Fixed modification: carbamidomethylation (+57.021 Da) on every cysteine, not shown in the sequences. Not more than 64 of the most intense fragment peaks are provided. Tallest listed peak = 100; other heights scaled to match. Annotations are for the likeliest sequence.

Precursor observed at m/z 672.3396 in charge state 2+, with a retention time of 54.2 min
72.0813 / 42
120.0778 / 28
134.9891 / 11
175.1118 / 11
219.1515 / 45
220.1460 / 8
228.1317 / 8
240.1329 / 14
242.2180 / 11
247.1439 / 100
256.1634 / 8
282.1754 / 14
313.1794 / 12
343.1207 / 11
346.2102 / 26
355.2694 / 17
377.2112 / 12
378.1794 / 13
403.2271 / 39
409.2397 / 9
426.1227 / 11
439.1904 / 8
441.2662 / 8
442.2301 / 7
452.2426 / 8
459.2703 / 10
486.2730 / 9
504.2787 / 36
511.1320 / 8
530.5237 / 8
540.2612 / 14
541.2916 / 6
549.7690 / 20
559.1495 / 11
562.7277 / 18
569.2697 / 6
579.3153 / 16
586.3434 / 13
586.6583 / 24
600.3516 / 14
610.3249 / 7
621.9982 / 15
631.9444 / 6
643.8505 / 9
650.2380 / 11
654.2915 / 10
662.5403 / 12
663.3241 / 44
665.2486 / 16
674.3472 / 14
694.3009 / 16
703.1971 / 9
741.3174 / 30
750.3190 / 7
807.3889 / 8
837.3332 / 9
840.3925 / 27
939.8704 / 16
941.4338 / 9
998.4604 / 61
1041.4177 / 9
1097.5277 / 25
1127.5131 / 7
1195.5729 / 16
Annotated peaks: {"immonium V": 72.08, "immonium F": 120.08, "a2": 219.15, "b2": 247.14, "b3": 346.21, "y3": 378.18, "b4": 403.23, "b5-H2O": 486.27, "b5": 504.28, "y10-H2O^2": 540.26, "y5": 654.29, "parent-H2O^2": 663.32, "y6": 741.32, "y7": 840.39, "y8": 941.43, "y9": 998.46, "y10": 1097.53}
Proposed peptides:
  VFVGTVSEFCAK, 0.99
Elemental formula: C61H94N14O18S; Calculated monoisotopic mass: 1342.6591 Da; Matched intensity: 52%; Bond coverage: 7 of 11; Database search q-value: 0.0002; Source protein: Universal stress protein A-like protein (L484_020517, W9S0L1); Protein positions: 141-152; Stretches of unproven order: V1-F2, E8-F9, C10-K12

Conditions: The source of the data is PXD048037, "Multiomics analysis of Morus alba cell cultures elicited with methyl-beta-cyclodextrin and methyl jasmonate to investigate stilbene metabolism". The sample was prepared from Morus alba. Experimental condition: material: suspension culture cells; extract: total protein, phenol extraction, tryptic digest; time: 72 h. Proteins were digested with trypsin. The mass spectrometer used was 6550 iFunnel Q-TOF LC/MS, with CID as the fragmentation method.